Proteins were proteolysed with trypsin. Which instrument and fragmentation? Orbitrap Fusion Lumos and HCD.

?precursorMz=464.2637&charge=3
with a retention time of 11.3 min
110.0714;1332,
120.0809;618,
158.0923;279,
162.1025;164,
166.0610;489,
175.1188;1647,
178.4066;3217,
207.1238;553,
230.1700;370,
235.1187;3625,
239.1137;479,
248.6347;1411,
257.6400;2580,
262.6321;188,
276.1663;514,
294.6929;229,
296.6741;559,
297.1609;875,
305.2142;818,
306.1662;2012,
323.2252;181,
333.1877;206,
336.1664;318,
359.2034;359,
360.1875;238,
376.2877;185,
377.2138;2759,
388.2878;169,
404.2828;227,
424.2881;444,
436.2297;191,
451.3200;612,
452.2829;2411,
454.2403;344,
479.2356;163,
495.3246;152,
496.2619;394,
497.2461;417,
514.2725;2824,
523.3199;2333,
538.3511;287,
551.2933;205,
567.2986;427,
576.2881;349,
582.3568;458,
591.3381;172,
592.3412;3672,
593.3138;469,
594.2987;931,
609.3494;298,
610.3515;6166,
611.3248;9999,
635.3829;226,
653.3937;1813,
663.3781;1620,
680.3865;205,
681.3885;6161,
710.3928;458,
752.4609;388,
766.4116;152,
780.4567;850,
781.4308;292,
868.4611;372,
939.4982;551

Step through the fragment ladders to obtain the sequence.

The precursor ion at m/z 464.2637 carries charge 3+, so its neutral mass is 1389.769 Da.

From the C-terminus, the y series, with water plus one proton (19.018) as its origin:
y1 175.1188: +156.1010 = R
y2 276.1663: +101.0475 = T
y3 377.2138: +101.0475 = T
y4 514.2725: +137.0587 = H
y5 611.3248: +97.0523 = P
y6 710.3928: +99.0680 = V
y7 781.4308: +71.0380 = A
y8 868.4611: +87.0303 = S
y9 939.4982: +71.0371 = A
What is left from the last y ion to MH+: 451.28 = F with the terminal +304.21

With a proton (1.007) as the starting point, the b ladder from the N-terminus reads:
b1 452.2829: +451.2756 = F with the terminal +304.21
b2 523.3199: +71.0370 = A
b3 610.3515: +87.0316 = S
b4 681.3885: +71.0370 = A
b5 780.4567: +99.0682 = V

The peptide assignment is [TMTpro]-FASAVPHTTR, for which the calculated mass is 1389.769 Da.

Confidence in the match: secure, 99%
Assigned peaks: 110.0714 (imm H) | 120.0809 (imm F) | 158.0923 (y1-NH3) | 175.1188 (y1) | 207.1238 (internal PH-CO) | 235.1187 (internal PH) | 239.1137 (internal HT) | 248.6347 (y4-H2O(2+)) | 257.6400 (y4(2+)) | 276.1663 (y2) | 297.1609 (y5-H2O(2+)) | 305.2142 (whole tag) | 306.1662 (y5(2+)) | 336.1664 (internal PHT) | 359.2034 (y3-H2O) | 360.1875 (y3-NH3) | 377.2138 (y3) | 424.2881 (a1) | 452.2829 (b1) | 495.3246 (a2) | 496.2619 (y4-H2O) | 497.2461 (y4-NH3) | 514.2725 (y4) | 523.3199 (b2) | 582.3568 (a3) | 592.3412 (b3-H2O) | 593.3138 (y5-H2O) | 594.2987 (y5-NH3) | 610.3515 (b3) | 611.3248 (y5) | 653.3937 (a4) | 663.3781 (b4-H2O) | 681.3885 (b4) | 710.3928 (y6) | 752.4609 (a5) | 780.4567 (b5) | 781.4308 (y7) | 868.4611 (y8) | 939.4982 (y9)